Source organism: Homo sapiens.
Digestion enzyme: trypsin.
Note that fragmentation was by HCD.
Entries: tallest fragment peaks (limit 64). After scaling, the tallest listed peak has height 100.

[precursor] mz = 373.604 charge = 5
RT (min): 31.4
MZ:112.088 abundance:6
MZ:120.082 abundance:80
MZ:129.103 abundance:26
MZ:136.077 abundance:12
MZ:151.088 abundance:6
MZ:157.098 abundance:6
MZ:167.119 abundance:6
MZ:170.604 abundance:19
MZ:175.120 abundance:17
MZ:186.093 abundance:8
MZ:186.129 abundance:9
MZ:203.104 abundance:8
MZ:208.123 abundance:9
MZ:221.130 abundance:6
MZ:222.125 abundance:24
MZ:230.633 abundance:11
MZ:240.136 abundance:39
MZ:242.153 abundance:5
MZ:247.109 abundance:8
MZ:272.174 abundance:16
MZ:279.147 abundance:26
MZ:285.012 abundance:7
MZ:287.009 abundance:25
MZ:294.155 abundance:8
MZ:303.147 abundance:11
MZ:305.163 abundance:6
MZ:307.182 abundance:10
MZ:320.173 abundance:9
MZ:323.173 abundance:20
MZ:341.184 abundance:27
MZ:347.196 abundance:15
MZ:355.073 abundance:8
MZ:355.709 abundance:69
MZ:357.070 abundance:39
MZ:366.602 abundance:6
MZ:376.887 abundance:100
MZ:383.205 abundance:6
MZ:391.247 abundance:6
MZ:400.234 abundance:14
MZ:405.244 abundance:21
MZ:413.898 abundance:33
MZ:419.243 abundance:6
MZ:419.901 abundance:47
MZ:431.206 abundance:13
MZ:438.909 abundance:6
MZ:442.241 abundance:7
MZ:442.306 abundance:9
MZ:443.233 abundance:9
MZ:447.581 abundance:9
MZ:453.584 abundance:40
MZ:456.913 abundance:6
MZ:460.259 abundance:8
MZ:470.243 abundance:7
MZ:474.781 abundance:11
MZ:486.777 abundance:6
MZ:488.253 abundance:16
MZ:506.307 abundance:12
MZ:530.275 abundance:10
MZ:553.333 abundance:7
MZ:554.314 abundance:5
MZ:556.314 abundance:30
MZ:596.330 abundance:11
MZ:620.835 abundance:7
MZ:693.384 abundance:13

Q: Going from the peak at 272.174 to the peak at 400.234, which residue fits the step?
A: The gap equals 128.060 and corresponds to glutamine (Q), which has a residue mass of 128.059.

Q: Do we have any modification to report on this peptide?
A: No, none to report.

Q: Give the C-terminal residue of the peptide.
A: That is arginine (R).

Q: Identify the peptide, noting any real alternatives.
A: EKTFTEYRVPGRQPR
Match confidence: confident, 98%

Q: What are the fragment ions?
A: R-NH3 immonium (112.088) | F immonium (120.082) | Y immonium (136.077) | y1 (175.120) | b2-H2O (240.136) | y2 (272.174) | y5++ (307.182) | internal YR (320.173) | b3-H2O (341.184) | y6-NH3++ (347.196) | y6++ (355.709) | y9+++ (376.887) | y3-NH3 (383.205) | y3 (400.234) | y7++ (405.244) | internal YRV (419.243) | y10+++ (419.901) | y11+++ (453.584) | y8-NH3++ (474.781) | b4-H2O (488.253) | y9-NH3++ (556.314) | y5-NH3 (596.330) | y10-NH3++ (620.835) | y6-NH3 (693.384)

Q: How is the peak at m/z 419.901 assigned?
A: That peak, m/z 419.901, is y10+++: the last 10 residues (EYRVPGRQPR), charge 3+.